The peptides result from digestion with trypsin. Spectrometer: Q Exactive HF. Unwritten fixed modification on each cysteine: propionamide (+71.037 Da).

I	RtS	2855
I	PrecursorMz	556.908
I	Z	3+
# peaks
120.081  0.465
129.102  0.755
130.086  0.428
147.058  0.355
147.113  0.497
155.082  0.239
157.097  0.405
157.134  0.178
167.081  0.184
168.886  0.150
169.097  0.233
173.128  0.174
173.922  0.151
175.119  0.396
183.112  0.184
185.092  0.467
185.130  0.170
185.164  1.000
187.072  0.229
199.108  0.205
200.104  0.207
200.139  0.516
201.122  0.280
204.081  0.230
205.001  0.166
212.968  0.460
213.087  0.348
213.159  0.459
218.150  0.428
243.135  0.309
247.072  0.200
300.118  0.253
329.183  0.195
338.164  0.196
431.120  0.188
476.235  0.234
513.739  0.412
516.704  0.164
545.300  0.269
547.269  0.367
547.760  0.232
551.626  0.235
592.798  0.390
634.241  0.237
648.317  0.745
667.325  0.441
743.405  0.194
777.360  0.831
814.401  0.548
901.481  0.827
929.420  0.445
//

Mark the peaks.
147.113 y1, 218.150 y2, 476.235 y4, 547.269 y5, 648.317 y6, 777.360 y7, 247.072 b2, 129.102 y1-H2O, 130.086 y1-NH3, 200.139 y2-H2O, 201.122 y2-NH3, 329.183 y3-H2O, 431.120 b4-H2O

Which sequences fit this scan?
MDDSVGCLETAEEAK
Est. probability: 99%
Likely co-fragmented peptide: SPDFYEEVK (2+, m/z 557.26): 185.092 b2, 300.118 b3, 667.325 y5, 814.401 y6, 929.420 y7